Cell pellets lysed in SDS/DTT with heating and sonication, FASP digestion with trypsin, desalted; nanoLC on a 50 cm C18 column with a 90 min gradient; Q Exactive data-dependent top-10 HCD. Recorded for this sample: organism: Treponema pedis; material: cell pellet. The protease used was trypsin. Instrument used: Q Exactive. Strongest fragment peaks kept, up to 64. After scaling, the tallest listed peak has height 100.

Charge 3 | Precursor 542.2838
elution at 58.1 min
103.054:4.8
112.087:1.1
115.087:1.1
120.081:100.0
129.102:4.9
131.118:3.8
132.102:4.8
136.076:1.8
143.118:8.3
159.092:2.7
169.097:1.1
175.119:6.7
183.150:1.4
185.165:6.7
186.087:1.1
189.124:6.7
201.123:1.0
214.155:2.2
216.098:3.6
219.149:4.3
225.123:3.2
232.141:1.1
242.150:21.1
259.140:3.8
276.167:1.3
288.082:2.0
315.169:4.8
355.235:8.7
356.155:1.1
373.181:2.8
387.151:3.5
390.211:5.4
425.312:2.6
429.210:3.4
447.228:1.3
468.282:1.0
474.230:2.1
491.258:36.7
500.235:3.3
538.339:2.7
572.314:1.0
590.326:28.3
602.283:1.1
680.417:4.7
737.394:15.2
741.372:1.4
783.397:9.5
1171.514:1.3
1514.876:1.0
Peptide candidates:
1. IQIVGDDFFVTNTR (99%)
Molecular formula: C73H113N19O23 | Bonds covered: 9 of 13 | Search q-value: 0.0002 | Source protein: Enolase (eno, S5ZXQ7) | Location: 311-324
Peaks accounted for: 175.119 is y1, 276.167 is y2, 390.211 is y3, 491.258 is y4, 590.326 is y5, 737.394 is y6, 242.150 is b2, 355.235 is b3, 741.372 is b7, 259.140 is y2-NH3, 373.181 is y3-NH3, 474.230 is y4-NH3, 572.314 is y5-H2O, 225.123 is b2-NH3, 214.155 is a2, 201.123 is int VT, 216.098 is int TN, 288.082 is int GDD, 315.169 is int VTN, 387.151 is int VGDD, 112.087 is imm R-NH3, 120.081 is imm F